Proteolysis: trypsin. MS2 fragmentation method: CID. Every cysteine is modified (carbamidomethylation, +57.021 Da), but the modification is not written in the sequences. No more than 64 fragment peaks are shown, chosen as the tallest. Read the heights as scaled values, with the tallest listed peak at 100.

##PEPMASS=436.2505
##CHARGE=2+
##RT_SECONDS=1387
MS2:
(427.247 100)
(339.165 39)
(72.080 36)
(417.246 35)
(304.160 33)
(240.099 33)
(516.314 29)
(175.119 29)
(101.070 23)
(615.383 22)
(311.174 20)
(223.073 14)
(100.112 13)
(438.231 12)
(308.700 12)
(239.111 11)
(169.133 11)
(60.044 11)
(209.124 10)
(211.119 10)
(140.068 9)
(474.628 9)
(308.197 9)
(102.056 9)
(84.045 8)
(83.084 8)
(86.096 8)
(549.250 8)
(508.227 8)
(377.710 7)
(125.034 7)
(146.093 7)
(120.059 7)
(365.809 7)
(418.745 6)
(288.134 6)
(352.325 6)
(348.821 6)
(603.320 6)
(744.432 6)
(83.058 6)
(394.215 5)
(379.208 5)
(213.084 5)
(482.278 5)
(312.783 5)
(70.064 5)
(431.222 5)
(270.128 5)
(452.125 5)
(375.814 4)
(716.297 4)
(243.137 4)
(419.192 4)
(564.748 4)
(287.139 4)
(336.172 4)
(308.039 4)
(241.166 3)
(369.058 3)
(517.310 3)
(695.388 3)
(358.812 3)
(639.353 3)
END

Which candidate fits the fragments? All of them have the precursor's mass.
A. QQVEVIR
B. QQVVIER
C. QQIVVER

QQVVIER (B).

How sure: probable
Fragment matches: {"427.247": "precursor-H2O^2", "339.165": "b3-NH3", "72.080": "imm. V", "417.246": "y3", "304.160": "y2", "240.099": "b2-NH3", "516.314": "y4", "175.119": "y1", "101.070": "a1", "615.383": "y5", "438.231": "b4-NH3", "239.111": "b2-H2O", "308.197": "y5^2", "102.056": "imm. E", "84.045": "imm. E-H2O", "86.096": "imm. L/I", "287.139": "y2-NH3"}